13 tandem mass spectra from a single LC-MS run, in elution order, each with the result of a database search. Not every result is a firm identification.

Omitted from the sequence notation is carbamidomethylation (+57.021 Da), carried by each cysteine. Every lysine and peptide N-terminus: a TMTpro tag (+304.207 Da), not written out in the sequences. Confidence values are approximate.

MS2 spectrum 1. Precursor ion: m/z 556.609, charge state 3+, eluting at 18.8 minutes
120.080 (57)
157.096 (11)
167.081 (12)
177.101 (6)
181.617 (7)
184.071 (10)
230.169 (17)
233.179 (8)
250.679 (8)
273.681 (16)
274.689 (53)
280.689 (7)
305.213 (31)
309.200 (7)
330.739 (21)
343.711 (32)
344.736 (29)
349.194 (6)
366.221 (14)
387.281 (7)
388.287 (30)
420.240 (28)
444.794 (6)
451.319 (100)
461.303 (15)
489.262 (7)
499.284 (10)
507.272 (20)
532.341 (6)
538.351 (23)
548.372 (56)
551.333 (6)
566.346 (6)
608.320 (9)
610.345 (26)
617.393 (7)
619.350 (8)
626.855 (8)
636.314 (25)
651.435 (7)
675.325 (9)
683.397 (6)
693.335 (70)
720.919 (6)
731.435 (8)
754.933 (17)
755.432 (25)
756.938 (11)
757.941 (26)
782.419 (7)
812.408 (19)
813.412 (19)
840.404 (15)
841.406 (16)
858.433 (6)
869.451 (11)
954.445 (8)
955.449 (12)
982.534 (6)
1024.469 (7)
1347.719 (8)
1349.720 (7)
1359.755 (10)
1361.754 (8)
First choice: not identified

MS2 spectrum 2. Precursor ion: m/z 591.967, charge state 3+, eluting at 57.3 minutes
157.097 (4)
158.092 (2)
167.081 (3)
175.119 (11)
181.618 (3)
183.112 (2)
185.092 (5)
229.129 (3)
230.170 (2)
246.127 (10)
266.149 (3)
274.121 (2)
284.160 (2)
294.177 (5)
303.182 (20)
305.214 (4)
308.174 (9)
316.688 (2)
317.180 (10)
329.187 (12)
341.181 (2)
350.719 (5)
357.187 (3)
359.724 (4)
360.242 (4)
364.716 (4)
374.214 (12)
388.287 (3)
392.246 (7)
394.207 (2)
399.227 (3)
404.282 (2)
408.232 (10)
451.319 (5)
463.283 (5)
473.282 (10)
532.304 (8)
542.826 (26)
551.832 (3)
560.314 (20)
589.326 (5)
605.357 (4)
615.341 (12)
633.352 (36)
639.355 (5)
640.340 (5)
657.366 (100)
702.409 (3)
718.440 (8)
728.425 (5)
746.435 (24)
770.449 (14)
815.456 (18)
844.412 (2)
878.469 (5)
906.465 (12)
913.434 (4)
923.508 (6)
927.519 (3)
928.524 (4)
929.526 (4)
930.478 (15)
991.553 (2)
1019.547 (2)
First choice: unknown

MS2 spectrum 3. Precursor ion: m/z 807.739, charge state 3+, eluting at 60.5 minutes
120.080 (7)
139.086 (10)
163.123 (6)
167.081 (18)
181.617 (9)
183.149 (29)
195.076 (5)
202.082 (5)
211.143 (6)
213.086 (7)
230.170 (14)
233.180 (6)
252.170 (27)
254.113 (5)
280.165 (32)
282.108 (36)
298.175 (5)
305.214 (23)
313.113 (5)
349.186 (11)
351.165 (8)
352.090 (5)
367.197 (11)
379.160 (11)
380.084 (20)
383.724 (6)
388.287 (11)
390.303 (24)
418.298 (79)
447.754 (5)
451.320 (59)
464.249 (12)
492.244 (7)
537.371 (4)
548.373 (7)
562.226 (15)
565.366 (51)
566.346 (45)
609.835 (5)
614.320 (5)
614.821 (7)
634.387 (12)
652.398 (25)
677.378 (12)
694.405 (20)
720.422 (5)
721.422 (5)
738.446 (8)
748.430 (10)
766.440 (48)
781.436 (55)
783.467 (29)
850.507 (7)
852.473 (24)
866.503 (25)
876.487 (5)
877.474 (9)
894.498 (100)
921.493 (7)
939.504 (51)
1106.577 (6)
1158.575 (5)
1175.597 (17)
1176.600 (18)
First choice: unidentified

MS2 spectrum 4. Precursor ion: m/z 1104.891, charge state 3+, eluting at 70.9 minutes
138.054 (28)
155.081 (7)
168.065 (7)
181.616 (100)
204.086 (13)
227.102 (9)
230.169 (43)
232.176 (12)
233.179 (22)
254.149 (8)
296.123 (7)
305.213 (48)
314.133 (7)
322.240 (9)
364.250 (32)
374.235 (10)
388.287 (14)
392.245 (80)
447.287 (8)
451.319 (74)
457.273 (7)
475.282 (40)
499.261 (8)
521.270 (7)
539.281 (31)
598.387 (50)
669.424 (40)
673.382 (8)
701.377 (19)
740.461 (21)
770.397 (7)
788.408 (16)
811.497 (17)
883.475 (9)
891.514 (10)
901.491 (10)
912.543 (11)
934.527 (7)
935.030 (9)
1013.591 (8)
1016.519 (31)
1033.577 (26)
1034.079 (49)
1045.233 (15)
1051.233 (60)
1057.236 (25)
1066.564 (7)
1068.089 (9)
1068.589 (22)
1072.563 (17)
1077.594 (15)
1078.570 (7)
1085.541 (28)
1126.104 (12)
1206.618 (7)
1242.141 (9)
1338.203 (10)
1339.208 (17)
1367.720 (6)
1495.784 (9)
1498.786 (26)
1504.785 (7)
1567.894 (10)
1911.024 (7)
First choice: no reliable match

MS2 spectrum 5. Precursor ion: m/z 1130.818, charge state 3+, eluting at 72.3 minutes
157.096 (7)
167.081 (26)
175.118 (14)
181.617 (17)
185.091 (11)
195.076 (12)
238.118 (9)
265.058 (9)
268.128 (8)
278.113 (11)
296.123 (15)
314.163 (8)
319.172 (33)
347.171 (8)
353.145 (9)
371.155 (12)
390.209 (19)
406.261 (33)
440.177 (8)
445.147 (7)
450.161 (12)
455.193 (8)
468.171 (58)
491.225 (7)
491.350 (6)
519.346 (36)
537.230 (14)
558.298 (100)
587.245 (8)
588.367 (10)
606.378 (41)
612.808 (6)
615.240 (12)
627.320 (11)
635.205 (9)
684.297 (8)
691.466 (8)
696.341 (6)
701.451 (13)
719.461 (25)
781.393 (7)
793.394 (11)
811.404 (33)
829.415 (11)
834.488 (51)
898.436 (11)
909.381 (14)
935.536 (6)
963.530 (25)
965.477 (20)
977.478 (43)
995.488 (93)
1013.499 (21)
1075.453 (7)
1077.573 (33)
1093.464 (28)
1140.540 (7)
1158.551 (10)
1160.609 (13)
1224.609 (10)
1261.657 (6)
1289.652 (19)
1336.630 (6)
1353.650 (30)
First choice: TISIDENM(+15.99)EPS(+79.97)PTGDFYPSPSS(+79.97)PAAGSR
Match confidence: good, 85%
Not ruled out: TISIDENM(+15.99)EPSPT(+79.97)GDFYPSPSS(+79.97)PAAGSR [speculative, 10%]
Same sequence; the site is what is uncertain.
Matched intensity: 70%
Organism: Homo sapiens
Residues the ladder does not order: P10-Y17, P18-S19, P20-S22, P23-A24, G26-S27
Peak identities (top candidate):
* 175.118 = y1
* 319.172 = y3
* 390.209 = y4
* 558.298 = y6
* 909.381 = y9
* 455.193 = y9²⁺
* 1093.464 = y11
* 406.261 = b1
* 519.346 = b2
* 606.378 = b3
* 719.461 = b4
* 834.488 = b5
* 963.530 = b6
* 1077.573 = b7
* 1224.609 = b8
* 1353.650 = b9
* 627.320 = y7-H3PO4
* 314.163 = y7-H3PO4²⁺
* 811.404 = y9-H3PO4
* 898.436 = y10-H3PO4
* 995.488 = y11-H3PO4
* 1075.453 = y11-H2O
* 1158.551 = y12-H3PO4
* 588.367 = b3-H2O
* 701.451 = b4-H2O
* 1160.609 = b8-CH4SO
* 1289.652 = b9-CH4SO
* 1336.630 = b9-NH3
* 491.350 = a2
* 691.466 = a4
* 935.536 = a6
* 157.096 = internal PS-CO
* 167.081 = internal PS-H2O
* 185.091 = internal PS
* 265.058 = internal PS(+79.97)
* 371.155 = internal PTGD
* 635.205 = internal PS(+79.97)PTGD

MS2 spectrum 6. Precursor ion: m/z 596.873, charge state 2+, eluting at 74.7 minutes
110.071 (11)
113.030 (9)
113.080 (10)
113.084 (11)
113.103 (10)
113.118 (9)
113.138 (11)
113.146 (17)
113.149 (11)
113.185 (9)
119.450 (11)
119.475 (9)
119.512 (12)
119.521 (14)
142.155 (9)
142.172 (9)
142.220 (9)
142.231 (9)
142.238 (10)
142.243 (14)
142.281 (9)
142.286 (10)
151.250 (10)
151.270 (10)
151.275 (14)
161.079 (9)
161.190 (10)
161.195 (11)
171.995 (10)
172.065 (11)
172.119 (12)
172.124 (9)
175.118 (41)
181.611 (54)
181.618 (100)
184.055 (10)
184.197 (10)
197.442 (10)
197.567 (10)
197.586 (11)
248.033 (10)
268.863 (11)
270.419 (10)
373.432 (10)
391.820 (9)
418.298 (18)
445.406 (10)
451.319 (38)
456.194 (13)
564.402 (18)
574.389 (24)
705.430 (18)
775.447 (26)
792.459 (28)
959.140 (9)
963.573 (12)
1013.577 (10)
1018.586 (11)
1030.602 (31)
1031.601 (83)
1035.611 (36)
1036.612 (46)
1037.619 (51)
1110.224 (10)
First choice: IGVMSLIR
Match confidence: tentative, 60%
Peak identities:
* 175.118 = y1
* 775.447 = y7
* 418.298 = b1
* 574.389 = b3
* 705.430 = b4
* 792.459 = b5

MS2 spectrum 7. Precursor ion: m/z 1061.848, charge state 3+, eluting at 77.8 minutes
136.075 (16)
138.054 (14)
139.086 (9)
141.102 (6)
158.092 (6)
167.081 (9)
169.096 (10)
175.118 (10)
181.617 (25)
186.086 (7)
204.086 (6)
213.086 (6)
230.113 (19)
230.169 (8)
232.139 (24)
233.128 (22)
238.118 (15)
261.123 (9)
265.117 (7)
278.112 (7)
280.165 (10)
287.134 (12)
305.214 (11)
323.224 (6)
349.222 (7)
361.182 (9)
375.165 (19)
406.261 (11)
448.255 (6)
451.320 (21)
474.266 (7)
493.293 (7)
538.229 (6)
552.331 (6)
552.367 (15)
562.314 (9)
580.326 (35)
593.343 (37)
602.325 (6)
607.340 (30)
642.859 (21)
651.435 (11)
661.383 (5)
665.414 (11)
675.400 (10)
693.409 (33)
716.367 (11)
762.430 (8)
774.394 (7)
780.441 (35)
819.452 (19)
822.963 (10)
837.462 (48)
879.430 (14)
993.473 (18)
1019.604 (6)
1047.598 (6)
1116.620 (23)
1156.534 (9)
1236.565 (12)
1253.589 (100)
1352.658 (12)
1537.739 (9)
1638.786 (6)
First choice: TSSISGPLS(+79.97)PAYTGQVPYNYNQLEGR
Match confidence: firm, 99%
Matched intensity: 69%
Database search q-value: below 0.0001
Organism: Homo sapiens
Residues the ladder does not order: P7-L8, S9-Y12, G14-Q15
Peak identities:
* 175.118 = y1
* 232.139 = y2
* 361.182 = y3
* 474.266 = y4
* 602.325 = y5
* 716.367 = y6
* 879.430 = y7
* 993.473 = y8
* 1156.534 = y9
* 1253.589 = y10
* 1352.658 = y11
* 1537.739 = y13
* 1638.786 = y14
* 406.261 = b1
* 493.293 = b2
* 580.326 = b3
* 693.409 = b4
* 780.441 = b5
* 837.462 = b6
* 1047.598 = b8
* 158.092 = y1-NH3
* 1236.565 = y10-NH3
* 562.314 = b3-H2O
* 675.400 = b4-H2O
* 762.430 = b5-H2O
* 819.452 = b6-H2O
* 1116.620 = b9-H3PO4
* 552.331 = a3
* 665.414 = a4
* 1019.604 = a8
* 141.102 = internal PA-CO
* 169.096 = internal PA
* 186.086 = internal GQ
* 233.128 = internal PY-CO
* 261.123 = internal PY
* 265.117 = internal YT
* 278.112 = internal YN
* 287.134 = internal TGQ
* 375.165 = internal PYN
* 538.229 = internal PYNY
* 136.075 = Y immonium
* 305.214 = tag ion

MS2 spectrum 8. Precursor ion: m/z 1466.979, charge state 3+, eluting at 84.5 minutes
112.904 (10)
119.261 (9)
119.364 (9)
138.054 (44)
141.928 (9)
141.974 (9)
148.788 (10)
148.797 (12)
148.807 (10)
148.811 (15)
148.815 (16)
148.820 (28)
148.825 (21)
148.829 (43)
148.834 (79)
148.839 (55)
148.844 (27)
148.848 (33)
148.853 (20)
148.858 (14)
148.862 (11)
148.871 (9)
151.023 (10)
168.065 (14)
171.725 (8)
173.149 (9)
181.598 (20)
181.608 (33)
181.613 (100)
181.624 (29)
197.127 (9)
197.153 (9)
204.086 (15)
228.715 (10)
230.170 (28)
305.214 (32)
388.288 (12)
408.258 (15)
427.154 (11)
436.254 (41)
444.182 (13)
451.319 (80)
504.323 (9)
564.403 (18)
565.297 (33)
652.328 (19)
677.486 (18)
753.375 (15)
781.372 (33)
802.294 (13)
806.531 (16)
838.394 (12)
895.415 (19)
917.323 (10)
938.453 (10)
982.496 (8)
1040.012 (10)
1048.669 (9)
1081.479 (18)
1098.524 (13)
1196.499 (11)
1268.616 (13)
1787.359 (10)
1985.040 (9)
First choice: MESEGGADDS(+79.97)AEEGDLLDDDDNEDRGDDQLELIK
Match confidence: good, 90%
Matched intensity: 31%
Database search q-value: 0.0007
Organism: Homo sapiens
Residues the ladder does not order: A7-D8, S10-D19, D21-L30
Peak identities:
* 451.319 = y1
* 564.403 = y2
* 677.486 = y3
* 806.531 = y4
* 982.496 = y14²⁺
* 1040.012 = y15²⁺
* 436.254 = b1
* 565.297 = b2
* 652.328 = b3
* 781.372 = b4
* 838.394 = b5
* 895.415 = b6
* 1081.479 = b8
* 1196.499 = b9
* 408.258 = a1
* 753.375 = a4
* 444.182 = internal DRGD
* 305.214 = tag ion

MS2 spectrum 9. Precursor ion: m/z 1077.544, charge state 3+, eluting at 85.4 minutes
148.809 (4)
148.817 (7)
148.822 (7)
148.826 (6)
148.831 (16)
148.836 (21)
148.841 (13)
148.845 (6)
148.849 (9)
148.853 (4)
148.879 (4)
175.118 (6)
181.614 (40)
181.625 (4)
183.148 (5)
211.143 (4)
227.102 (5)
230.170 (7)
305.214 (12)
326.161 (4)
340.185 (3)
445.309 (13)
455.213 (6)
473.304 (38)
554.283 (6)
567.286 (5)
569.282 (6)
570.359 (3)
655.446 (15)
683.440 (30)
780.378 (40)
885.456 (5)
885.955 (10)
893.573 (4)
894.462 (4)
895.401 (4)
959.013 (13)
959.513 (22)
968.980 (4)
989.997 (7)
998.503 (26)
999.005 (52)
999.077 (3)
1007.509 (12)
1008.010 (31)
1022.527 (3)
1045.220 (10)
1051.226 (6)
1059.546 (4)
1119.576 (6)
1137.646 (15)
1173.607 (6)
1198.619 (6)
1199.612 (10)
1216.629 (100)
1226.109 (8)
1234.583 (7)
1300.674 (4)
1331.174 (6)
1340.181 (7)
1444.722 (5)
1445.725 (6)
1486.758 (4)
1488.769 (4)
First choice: unidentified

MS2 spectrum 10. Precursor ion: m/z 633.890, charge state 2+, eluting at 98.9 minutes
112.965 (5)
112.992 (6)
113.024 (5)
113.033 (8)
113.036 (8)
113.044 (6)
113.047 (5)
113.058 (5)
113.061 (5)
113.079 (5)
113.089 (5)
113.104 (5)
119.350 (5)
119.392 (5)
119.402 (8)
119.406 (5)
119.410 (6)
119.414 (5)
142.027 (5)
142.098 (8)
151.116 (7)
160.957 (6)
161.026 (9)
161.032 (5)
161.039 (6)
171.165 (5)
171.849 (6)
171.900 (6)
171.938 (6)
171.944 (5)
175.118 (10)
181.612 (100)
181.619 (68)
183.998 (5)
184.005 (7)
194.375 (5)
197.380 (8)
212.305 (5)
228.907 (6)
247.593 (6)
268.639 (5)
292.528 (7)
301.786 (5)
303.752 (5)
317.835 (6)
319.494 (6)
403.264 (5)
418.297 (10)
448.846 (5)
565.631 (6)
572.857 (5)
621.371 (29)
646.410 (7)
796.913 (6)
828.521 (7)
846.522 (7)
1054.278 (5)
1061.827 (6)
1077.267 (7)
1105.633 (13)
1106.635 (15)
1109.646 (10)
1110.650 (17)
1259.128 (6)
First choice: LLDLSVFR
Match confidence: tentative, 50%
Peak identities:
* 175.118 = y1
* 621.371 = y5
* 418.297 = b1
* 646.410 = b3
* 846.522 = b5

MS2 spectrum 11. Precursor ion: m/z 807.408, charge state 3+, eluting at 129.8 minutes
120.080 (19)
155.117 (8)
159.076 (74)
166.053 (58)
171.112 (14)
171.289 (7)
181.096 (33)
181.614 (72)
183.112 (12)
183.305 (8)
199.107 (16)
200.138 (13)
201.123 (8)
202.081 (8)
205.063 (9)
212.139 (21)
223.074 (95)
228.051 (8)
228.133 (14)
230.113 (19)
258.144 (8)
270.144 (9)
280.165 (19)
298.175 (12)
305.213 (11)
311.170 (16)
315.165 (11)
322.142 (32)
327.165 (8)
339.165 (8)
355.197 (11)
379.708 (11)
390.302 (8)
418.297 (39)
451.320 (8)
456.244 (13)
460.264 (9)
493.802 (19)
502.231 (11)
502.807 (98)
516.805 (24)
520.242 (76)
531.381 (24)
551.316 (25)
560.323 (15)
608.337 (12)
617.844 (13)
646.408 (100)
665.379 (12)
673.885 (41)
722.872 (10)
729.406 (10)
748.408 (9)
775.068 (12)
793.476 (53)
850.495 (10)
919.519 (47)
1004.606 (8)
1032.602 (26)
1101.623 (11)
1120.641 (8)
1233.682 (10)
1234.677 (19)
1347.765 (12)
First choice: MAGLELLSDQGY(+79.97)RVDGRR
Match confidence: speculative, 35%
Peak identities:
* 919.519 = b6
* 1032.602 = b7
* 1234.677 = b9
* 1101.623 = b8-H2O
* 1004.606 = a7
* 305.213 = tag ion

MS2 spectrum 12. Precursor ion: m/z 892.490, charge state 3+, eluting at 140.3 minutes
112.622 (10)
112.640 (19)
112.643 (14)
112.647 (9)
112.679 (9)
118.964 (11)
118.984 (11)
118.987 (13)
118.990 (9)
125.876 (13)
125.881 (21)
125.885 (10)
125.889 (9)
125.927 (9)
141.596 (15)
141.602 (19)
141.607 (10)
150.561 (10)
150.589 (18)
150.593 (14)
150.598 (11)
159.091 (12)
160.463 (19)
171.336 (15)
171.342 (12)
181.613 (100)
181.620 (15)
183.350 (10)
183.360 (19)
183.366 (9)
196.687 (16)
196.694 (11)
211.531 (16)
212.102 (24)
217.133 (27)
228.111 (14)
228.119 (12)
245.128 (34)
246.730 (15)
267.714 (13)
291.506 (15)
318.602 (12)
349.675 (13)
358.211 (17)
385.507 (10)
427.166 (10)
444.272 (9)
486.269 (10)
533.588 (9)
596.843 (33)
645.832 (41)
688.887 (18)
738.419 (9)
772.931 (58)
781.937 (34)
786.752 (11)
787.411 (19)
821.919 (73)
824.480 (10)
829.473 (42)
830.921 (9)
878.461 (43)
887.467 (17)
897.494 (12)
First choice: unknown

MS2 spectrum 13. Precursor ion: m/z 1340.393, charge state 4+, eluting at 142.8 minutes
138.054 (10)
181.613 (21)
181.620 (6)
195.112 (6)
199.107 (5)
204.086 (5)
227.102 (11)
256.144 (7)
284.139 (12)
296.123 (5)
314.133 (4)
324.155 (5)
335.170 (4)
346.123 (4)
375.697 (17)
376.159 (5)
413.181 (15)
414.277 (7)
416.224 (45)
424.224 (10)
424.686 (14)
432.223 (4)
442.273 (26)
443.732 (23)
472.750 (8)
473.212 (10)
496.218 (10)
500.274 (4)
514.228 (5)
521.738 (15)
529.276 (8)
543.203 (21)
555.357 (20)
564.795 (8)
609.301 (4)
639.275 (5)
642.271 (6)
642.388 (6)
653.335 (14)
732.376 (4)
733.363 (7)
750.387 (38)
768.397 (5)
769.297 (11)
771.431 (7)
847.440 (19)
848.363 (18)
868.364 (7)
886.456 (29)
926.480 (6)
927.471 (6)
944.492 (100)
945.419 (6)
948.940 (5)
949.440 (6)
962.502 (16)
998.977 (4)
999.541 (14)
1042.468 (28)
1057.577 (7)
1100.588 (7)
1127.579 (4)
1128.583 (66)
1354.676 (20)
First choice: unidentified

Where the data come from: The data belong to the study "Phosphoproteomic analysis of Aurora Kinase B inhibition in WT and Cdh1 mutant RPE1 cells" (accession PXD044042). Sample origin: Homo sapiens. The study asks how inhibition of Aurora kinase B with barasertib changes protein phosphorylation in wild-type and Cdh1 mutant RPE1 cells. Conditions were multiplexed with TMT16 labelling, and phosphopeptides were enriched and analysed; both runs hold the pooled labelled mix. Conditions of this sample: strain: RPE1; material: cells; tmt mix: wild type and Cdh1 mutant, barasertib and untreated. The proteins were cleaved with trypsin. MS2 spectra: HCD, acquired on Orbitrap Eclipse.